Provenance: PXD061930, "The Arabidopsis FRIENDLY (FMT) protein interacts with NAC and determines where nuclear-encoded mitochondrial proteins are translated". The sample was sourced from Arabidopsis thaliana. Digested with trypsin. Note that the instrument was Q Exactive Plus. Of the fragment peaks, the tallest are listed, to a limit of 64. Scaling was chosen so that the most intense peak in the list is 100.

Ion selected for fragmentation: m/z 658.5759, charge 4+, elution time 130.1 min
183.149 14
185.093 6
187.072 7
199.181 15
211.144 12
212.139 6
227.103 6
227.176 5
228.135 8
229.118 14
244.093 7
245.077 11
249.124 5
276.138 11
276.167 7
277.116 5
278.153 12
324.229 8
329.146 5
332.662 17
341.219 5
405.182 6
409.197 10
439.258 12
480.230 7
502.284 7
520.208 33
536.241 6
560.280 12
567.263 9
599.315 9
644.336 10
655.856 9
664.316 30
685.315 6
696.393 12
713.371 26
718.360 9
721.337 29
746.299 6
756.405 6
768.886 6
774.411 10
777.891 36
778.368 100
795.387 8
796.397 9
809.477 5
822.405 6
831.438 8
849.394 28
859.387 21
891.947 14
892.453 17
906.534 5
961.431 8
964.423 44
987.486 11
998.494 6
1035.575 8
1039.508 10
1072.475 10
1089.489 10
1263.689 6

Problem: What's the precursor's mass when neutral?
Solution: It is 2630.274 Da, since (m/z − 1.00728) × 4 gives that value.

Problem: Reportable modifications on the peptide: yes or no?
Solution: Yes. Reportable: oxidation on M1.

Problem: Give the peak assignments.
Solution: 278.15 is y2, 409.20 is y3, 480.23 is y4, 567.26 is y5, 664.32 is y6, 332.66 is y6(2+), 721.34 is y7, 778.37 is y8, 849.39 is y9, 964.42 is y10, 276.14 is b2, 405.18 is b3, 520.21 is b4, 746.30 is b6, 859.39 is b7, 987.49 is b8, 599.32 is b10(2+), 655.86 is b11(2+), 713.37 is b12(2+), 777.89 is b13(2+), 891.95 is b15(2+), 212.14 is b2-CH4SO, 795.39 is b7-CH4SO, 768.89 is b13-H2O(2+), 183.15 is PI-CO internal, 185.09 is PS internal, 187.07 is DA internal, 199.18 is IL-CO internal, 211.14 is PI internal, 227.10 is PE internal, 227.18 is IL internal, 229.12 is LD internal, 244.09 is DAG internal, 245.08 is ED internal, 324.23 is PIL internal, 439.26 is PILD internal, 892.45 is b15(2+)+i

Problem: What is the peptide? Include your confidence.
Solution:
1. M[Oxidation]KEDPELKPILDEIDAGGPSAMMK, secure

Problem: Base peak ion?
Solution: The identity of the m/z 778.368 peak is y8: the last 8 residues (GGPSAMMK), charge 1+.

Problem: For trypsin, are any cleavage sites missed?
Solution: Yes, 1; the enzyme did not cut after K2.